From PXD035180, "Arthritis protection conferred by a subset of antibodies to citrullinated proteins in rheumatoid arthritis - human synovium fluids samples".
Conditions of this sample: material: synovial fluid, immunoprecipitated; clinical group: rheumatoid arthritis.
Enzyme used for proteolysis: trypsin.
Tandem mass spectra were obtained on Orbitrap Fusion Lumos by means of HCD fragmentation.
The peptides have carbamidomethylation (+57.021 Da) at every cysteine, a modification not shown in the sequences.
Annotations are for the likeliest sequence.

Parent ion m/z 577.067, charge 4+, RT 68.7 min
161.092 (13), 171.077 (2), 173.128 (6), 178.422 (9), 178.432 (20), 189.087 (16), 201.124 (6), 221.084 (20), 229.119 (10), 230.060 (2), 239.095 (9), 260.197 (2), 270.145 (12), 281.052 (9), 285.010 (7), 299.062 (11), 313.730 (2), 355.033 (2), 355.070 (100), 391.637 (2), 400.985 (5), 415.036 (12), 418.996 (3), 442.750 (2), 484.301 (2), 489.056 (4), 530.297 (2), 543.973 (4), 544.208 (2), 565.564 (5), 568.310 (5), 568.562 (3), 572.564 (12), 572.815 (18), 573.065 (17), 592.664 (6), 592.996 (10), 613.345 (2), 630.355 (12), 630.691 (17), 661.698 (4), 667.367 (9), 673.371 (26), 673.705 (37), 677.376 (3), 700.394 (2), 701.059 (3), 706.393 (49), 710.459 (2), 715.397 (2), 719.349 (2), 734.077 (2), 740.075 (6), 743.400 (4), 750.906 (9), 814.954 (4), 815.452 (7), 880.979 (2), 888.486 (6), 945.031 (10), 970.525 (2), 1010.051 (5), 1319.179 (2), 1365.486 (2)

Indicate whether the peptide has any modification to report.
No, none.

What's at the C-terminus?
K, that is, lysine.

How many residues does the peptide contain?
Residues: 19.

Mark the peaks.
161.09 a2, 171.08 b2-H2O, 189.09 b2, 260.20 y2, 270.15 b3-H2O, 484.30 y8^2, 572.56 parent-H2O^4, 572.82 parent-NH3^4, 573.07 parent-NH3^4+i, 592.66 y14^3, 593.00 y14^3+i, 613.35 y10^2, 630.36 y15^3, 630.69 y15^3+i, 673.37 y16^3, 673.71 y16^3+i, 677.38 y11^2, 706.39 y17^3, 710.46 y6, 740.08 y18^3, 750.91 y12^2, 814.95 y13^2, 815.45 y13^2+i, 888.49 y14^2, 945.03 y15^2

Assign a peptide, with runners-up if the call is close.
1) STVELFKFQEEEKSLLHLK (99%)

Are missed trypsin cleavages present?
Cleavage was missed after K7 and K13, for a total of 2.